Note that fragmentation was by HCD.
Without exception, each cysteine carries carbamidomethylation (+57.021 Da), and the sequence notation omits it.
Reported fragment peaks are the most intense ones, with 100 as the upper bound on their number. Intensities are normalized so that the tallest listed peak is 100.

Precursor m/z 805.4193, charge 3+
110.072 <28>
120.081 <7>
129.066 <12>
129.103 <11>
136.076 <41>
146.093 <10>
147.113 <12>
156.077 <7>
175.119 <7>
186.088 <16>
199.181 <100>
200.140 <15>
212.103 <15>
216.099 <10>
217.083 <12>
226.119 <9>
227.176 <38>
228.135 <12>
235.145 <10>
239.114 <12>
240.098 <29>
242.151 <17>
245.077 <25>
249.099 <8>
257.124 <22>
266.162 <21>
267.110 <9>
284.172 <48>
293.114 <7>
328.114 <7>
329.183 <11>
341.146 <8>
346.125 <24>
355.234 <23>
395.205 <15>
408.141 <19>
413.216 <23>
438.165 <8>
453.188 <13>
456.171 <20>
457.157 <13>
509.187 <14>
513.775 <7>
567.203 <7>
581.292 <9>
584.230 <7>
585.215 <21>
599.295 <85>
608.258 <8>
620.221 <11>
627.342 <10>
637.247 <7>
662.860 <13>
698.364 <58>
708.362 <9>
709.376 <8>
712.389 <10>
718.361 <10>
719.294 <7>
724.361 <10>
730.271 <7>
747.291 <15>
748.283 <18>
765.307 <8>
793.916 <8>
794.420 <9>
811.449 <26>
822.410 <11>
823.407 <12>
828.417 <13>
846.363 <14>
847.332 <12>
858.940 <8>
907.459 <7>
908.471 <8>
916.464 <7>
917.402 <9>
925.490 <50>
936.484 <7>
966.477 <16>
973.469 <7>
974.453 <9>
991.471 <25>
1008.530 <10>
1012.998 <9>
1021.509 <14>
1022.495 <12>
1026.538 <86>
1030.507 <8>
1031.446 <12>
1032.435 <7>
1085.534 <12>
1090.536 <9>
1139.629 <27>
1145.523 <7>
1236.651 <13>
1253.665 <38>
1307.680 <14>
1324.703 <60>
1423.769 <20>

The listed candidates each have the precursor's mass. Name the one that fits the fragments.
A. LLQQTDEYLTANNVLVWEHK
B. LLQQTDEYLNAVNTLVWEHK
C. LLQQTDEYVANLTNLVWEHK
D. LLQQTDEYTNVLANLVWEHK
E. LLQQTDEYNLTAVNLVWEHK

Pick C, LLQQTDEYVANLTNLVWEHK. b and y ions matched in the spectrum: 15 for A, 17 for B, 24 for C, 16 for D and 16 for E.

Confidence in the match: 0.99
Peak annotations:
* 110.072 = imm H
* 129.103 = y(1)-H2O
* 136.076 = imm Y
* 147.113 = y(1)
* 186.088 = internal-AN
* 199.181 = a(2)
* 200.140 = internal-NL-CO
* 216.099 = internal-TN
* 217.083 = internal-TD
* 227.176 = b(2)
* 228.135 = internal-NL
* 239.114 = internal-EH-CO
* 242.151 = internal-LQ
* 245.077 = internal-DE
* 249.099 = internal-EH-H2O
* 257.124 = internal-QQ
* 266.162 = y(2)-H2O
* 267.110 = internal-EH
* 284.172 = y(2)
* 293.114 = internal-EY
* 328.114 = internal-TDE-H2O
* 329.183 = internal-NLT
* 346.125 = internal-TDE
* 355.234 = b(3)
* 395.205 = y(3)-H2O
* 408.141 = internal-DEY
* 413.216 = y(3)
* 453.188 = internal-WEH
* 509.187 = internal-TDEY
* 513.775 = y(8)²⁺
* 581.292 = y(4)-H2O
* 599.295 = y(4)
* 627.342 = y(10)²⁺
* 662.860 = y(11)²⁺
* 698.364 = y(5)
* 712.389 = y(12)²⁺
* 793.916 = y(13)²⁺
* 794.420 = y(6)-NH3
* 811.449 = y(6)
* 828.417 = b(7)
* 908.471 = y(7)-NH3
* 925.490 = y(7)
* 966.477 = y(16)²⁺
* 973.469 = b(8)-H2O
* 974.453 = b(8)-NH3
* 991.471 = b(8)
* 1008.530 = y(8)-H2O
* 1021.509 = y(17)-H2O²⁺
* 1026.538 = y(8)
* 1030.507 = y(17)²⁺
* 1085.534 = y(18)-H2O²⁺
* 1090.536 = b(9)
* 1139.629 = y(9)
* 1236.651 = y(10)-NH3
* 1253.665 = y(10)
* 1307.680 = y(11)-NH3
* 1324.703 = y(11)
* 1423.769 = y(12)